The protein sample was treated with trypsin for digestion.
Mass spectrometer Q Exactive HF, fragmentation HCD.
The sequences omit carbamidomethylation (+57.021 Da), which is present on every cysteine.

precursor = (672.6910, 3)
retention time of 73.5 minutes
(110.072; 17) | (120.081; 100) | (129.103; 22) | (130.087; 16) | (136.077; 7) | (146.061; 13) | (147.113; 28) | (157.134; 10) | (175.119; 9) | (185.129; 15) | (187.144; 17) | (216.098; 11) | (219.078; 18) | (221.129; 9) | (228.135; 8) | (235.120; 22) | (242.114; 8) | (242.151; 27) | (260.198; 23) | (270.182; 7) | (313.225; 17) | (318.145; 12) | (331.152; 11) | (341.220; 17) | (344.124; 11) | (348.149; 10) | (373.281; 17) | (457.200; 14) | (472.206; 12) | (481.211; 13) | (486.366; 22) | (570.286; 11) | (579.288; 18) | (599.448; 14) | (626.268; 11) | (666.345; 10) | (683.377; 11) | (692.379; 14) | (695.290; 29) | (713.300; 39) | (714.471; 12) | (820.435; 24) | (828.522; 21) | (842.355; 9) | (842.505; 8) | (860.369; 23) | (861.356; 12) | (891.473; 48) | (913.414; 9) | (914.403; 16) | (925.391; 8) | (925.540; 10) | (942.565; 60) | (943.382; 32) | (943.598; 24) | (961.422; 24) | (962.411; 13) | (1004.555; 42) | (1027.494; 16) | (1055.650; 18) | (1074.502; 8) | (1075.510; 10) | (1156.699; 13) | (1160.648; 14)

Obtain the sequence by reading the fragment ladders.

The 3+ precursor at m/z 672.6910 corresponds to a neutral mass of 2015.051 Da.

The y ladder begins at 19.018 (water plus a proton) and is read from the C-terminus:
y1 147.113: +128.095 = K
y2 260.198: +113.085 = L/I
y3 373.281: +113.083 = L/I
y4 486.366: +113.085 = L/I
y5 599.448: +113.082 = L/I
y6 714.471: +115.023 = D
y7 828.522: +114.051 = N
y8 942.565: +114.043 = N
y9 1055.650: +113.085 = L/I
y10 1156.699: +101.049 = T
MH+ minus the last y ion: 859.36 = a gap (residues unknown)

b-ion series, N-terminus onward, starting at 1.007 (a proton):
b2 235.120: +234.113 = tentatively A + Y, or F + S, or H + P, order unknown
b? 626.268: +391.148 = a gap (residues unknown)
b? 713.300: +87.032 = S
b? 860.369: +147.069 = F
b? 961.422: +101.053 = T
b? 1074.502: +113.080 = L/I

So far the sequence reads <234.113><391.148>SFTLNNDLLLLK, with masses in place of the unread parts. L is written for L/I.

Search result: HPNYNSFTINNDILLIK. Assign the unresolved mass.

234.113 = HP (calculated 234.112)
391.148 = NYN (calculated 391.149)
Its calculated mass is 2015.048 Da, and the precursor gives 2015.051.

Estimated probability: 99%
Fragment matches: immonium H (110.072), immonium F (120.081), y1-H2O (129.103), y1-NH3 (130.087), immonium Y (136.077), y1 (147.113), y3(2+) (187.144), int IN (228.135), b2 (235.120), y2 (260.198), b3-H2O (331.152), int NND (344.124), b6-H2O(2+) (348.149), y3 (373.281), b8-H2O(2+) (472.206), b8(2+) (481.211), y4 (486.366), y5 (599.448), b5 (626.268), b6-H2O (695.290), b6 (713.300), y6 (714.471), y7 (828.522), b7-H2O (842.355), b7 (860.369), y15(2+) (891.473), y8-NH3 (925.540), y8 (942.565), b8 (961.422), y9 (1055.650), b9 (1074.502), b9 iso1 (1075.510), y10 (1156.699)